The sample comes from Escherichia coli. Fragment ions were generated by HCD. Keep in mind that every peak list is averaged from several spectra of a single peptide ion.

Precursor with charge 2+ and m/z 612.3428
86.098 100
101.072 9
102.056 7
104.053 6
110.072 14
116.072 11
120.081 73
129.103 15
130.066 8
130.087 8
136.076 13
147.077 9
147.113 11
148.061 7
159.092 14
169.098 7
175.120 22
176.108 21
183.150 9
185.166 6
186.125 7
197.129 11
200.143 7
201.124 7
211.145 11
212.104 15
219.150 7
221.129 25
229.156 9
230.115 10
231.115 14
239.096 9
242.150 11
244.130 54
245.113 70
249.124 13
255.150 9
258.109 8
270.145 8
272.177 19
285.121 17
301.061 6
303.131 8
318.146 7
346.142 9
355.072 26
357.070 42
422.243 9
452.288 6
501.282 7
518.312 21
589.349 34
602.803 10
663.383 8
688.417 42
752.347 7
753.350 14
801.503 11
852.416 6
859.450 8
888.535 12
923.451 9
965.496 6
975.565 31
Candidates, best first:
  FTSSLVAPFVR (0.99)
Elemental formula: C58H90N14O15; Theoretical neutral mass: 1222.6710 Da; Intensity explained: 39%; Bonds covered: 7 of 10; Protein's organism: Escherichia coli; Stretches of unproven order: F1-T2, P8-V10
Peak assignments:
mz,ion
86.098,imm(L/I)
120.081,imm(F)
688.417,y6
589.349,y5
975.565,y9
221.129,a2
175.120,y1
518.312,y4
231.115,b2-H2O
249.124,b2
888.535,y8
801.503,y7
318.146,b3-H2O
501.282,y4-NH3